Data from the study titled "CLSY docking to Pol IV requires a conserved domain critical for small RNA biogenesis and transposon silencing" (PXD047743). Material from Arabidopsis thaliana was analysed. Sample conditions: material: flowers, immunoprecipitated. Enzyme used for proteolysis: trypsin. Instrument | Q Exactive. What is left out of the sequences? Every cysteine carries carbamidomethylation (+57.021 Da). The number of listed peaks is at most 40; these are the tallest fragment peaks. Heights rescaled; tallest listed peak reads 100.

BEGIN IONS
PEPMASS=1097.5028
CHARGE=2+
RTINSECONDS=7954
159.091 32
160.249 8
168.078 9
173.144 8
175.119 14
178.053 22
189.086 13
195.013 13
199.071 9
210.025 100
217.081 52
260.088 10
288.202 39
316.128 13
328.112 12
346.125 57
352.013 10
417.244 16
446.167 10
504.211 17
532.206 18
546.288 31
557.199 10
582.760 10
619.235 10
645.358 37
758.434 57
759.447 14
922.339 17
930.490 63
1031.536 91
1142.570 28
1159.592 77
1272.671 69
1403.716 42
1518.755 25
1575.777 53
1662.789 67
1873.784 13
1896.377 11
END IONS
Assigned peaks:
159.091 imm(W)
175.119 y(1)
189.086 a(2)
199.071 b(2)-H2O
217.081 b(2)
260.088 int(SGD)
288.202 y(2)
316.128 int(EW)
328.112 b(3)-H2O
346.125 b(3)
417.244 y(3)
446.167 int(WSGD)
504.211 a(4)
532.206 b(4)
546.288 y(4)
619.235 b(5)
645.358 y(5)
758.434 y(6)
930.490 y(8)
1031.536 y(9)
1142.570 y(10)-NH3
1159.592 y(10)
1272.671 y(11)
1403.716 y(12)
1518.755 y(13)
1575.777 y(14)
1662.789 y(15)
Best hit: SEEWSGDMLQTGDIVEEIR
Conf.: near certain
Mods: none; Calculated monoisotopic mass: 2192.9896 Da; Precursor mass error: +0.7 ppm; Cleavages seen: 16 of 18; Neutral mass: 2192.991 Da